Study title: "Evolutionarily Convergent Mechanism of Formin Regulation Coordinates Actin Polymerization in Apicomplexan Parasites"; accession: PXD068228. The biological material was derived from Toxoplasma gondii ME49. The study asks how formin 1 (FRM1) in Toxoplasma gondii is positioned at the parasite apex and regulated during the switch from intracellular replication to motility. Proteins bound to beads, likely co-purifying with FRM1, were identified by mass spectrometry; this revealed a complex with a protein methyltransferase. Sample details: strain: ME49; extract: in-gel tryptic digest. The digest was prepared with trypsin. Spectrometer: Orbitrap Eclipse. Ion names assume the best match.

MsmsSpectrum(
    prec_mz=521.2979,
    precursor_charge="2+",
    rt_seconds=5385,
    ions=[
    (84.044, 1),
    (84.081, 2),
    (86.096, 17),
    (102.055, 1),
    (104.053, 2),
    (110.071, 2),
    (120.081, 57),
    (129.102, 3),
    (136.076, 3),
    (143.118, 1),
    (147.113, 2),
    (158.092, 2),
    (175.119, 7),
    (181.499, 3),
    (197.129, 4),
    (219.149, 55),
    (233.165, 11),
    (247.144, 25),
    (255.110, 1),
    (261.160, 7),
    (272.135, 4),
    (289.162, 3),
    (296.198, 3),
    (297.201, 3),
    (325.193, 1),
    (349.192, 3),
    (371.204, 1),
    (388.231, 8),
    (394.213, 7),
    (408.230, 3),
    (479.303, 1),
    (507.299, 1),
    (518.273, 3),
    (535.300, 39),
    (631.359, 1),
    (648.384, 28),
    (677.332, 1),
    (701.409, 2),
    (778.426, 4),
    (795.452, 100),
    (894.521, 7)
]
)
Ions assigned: 175.119: y(1) +R, 289.162: y(2) +N, 388.231: y(3) +V, 535.300: y(4) +F, 648.384: y(5) +L, 795.452: y(6) +F, 894.521: y(7) +V, 247.144: b(2) +FV, 394.213: b(3) +F, 507.299: b(4) +L, 158.092: y(1)-NH3, 272.135: y(2)-NH3, 371.204: y(3)-NH3, 518.273: y(4)-NH3, 631.359: y(5)-NH3, 778.426: y(6)-NH3, 219.149: a(2), 479.303: a(4), 233.165: FL-CO internal, 261.160: FL internal, 408.230: FLF internal, 86.096: immonium L/I, 120.081: immonium F
Best hit: FVFLFVNR - confident, 99%
PTMs: none
Elemental formula: C53H76N12O10
Calculated mass: 1040.5807 Da
Error: +0.5 ppm
Backbone bonds with an ion: 7 of 7
Measured neutral mass: 1040.581 Da
Order not shown by the fragments: none